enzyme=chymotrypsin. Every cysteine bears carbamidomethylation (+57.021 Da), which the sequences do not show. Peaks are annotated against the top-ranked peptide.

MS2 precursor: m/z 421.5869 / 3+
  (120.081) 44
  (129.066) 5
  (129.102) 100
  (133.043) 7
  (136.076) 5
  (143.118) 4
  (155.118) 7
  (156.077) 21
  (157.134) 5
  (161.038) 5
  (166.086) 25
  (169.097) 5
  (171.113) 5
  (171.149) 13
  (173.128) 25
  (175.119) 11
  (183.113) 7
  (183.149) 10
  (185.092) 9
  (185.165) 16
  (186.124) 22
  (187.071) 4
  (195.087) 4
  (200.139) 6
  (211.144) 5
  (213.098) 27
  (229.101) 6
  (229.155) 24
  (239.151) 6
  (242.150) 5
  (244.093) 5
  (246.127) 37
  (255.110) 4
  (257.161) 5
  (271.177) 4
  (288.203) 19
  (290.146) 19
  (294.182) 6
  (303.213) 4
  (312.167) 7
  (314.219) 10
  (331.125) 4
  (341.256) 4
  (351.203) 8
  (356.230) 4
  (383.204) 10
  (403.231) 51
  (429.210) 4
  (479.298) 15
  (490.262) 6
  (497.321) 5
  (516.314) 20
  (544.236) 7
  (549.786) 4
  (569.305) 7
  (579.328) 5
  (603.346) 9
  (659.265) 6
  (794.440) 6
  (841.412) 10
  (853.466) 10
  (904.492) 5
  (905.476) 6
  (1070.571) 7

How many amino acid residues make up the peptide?
Length: 11 residues.

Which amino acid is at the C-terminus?
Phenylalanine, i.e. F.

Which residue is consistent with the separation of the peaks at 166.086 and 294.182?
Between the peaks lies a gap of 128.096, matching lysine (K), for which the residue mass is 128.095.

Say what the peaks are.
y1 +F (166.086), y2 +K (294.182), y3 +G (351.203), y4 +K (479.298), y7 +DSI (794.440), b3 +KVI (341.256), y8-H2O (904.492), y8-NH3 (905.476), b2-NH3 (211.144), F immonium (120.081)

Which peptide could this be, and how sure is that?
KVIQDSIKGKF 99%

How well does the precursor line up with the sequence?
The calculated m/z equals 421.5871; accordingly, the error equals -0.4 ppm.

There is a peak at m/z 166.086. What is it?
The peak at m/z 166.086 is y1: the last residue (F), charge 1+.

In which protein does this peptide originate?
CaDmium Responsive (cdr-6, G5EET3), residues 210 to 220.

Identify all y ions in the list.
y1, y2, y3, y4 and y7.